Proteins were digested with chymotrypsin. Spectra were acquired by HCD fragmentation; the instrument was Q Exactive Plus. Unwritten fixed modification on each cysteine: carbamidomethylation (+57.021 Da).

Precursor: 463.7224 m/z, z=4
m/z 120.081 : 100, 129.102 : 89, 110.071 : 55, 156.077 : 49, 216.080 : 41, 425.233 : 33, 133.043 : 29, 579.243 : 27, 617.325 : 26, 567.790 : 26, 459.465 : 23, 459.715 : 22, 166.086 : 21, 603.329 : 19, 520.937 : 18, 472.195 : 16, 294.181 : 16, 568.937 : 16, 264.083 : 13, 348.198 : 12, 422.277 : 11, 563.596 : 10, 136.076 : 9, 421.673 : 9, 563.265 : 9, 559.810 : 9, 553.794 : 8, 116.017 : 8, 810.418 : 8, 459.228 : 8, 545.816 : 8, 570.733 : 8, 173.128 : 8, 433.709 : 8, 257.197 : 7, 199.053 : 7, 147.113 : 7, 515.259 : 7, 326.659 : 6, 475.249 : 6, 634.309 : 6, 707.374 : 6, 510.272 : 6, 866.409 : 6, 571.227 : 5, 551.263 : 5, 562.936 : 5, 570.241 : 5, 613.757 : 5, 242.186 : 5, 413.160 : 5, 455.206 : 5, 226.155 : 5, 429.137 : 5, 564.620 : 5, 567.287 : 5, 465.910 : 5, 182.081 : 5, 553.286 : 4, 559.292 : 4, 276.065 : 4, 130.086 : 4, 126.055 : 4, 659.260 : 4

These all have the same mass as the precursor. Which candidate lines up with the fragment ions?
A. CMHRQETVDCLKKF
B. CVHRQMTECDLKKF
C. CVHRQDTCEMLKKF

Best fit: A
Match counts for b and y ions: 14 for A, 7 for B and 6 for C.

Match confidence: firm
Peak annotations: y1 = 166.086; y2 = 294.181; y3 = 422.277; y5^2 = 348.198; y6 = 810.418; y11^3 = 475.249; y12^3 = 520.937; y13^3 = 564.620; b3 = 429.137; b6^2 = 421.673; b7^2 = 472.195; b9^2 = 579.243; b10^2 = 659.260; b13^3 = 562.936; b6-NH3^2 = 413.160; b9-H2O^2 = 570.241; b9-NH3^2 = 570.733; a1 = 133.043; a2 = 264.083; prec-NH3^4 = 459.465; LK internal = 242.186; KK internal = 257.197; DC internal = 276.065; RQET internal = 515.259; imm. H = 110.071; imm. F = 120.081; prec-NH3^4 13C = 459.715; b13^3 13C = 563.265; b13^3 13C2 = 563.596